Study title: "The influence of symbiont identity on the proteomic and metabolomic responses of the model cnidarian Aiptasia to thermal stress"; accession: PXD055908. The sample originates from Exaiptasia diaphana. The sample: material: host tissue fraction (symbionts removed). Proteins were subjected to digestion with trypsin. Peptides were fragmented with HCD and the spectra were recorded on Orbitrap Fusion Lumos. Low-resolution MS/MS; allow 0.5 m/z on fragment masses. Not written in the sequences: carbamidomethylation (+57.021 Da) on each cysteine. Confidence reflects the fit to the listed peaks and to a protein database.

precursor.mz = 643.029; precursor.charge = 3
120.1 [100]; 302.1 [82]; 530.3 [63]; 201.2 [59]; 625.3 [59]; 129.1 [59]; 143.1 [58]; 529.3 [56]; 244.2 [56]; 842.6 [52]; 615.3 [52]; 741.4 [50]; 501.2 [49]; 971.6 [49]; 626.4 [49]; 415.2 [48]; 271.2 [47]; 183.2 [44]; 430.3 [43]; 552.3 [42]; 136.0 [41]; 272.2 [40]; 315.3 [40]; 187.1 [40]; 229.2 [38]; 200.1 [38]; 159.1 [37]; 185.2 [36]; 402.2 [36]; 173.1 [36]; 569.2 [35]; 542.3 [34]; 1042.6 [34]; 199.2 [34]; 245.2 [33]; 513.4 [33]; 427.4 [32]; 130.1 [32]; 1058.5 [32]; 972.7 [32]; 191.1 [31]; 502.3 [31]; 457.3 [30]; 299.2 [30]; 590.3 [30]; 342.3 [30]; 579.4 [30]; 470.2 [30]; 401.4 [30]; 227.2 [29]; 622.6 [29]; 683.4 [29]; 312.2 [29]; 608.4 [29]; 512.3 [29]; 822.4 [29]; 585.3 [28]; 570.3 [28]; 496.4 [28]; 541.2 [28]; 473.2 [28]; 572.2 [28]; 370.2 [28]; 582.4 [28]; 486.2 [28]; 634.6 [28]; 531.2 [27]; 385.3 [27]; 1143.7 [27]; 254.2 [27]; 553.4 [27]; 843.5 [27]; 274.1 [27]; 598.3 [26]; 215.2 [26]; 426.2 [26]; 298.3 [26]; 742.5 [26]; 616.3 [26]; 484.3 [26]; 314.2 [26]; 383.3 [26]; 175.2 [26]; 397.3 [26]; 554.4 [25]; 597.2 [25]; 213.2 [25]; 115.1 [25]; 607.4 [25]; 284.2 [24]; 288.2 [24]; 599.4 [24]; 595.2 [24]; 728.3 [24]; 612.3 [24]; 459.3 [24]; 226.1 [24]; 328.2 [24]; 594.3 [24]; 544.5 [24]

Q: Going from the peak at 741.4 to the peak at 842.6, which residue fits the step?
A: The observed gap, 101.2, agrees with the residue mass of threonine (T), 101.0.

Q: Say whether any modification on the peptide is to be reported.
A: No, none to report.

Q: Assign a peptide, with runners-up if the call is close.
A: {"AAGVASLLTTAETVIVDAPK": "99%"}

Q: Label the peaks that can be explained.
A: 115.1 a2 | 143.1 b2 | 200.1 b3 | 227.2 y2-17 | 244.2 y2 | 299.2 b4 | 315.3 y3 | 370.2 b5 | 430.3 y4 | 457.3 b6 | 512.3 y5-17 | 529.3 y5 | 552.3 b7-18 | 572.2 y11^2 | 634.6 b14-18^2 | 683.4 b8 | 741.4 y7 | 742.5 y7 iso1 | 842.6 y8 | 843.5 y8 iso1 | 971.6 y9 | 972.7 y9 iso1 | 1042.6 y10 | 1143.7 y11

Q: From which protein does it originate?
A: Heat shock protein 60 (A0A913XXE1), residues 542 to 561.

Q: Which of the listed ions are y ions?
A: y2, y3, y4, y5, y7, y8, y9, y10 and y11.

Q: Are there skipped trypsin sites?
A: There are none.

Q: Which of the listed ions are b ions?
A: b2, b3, b4, b5, b6 and b8.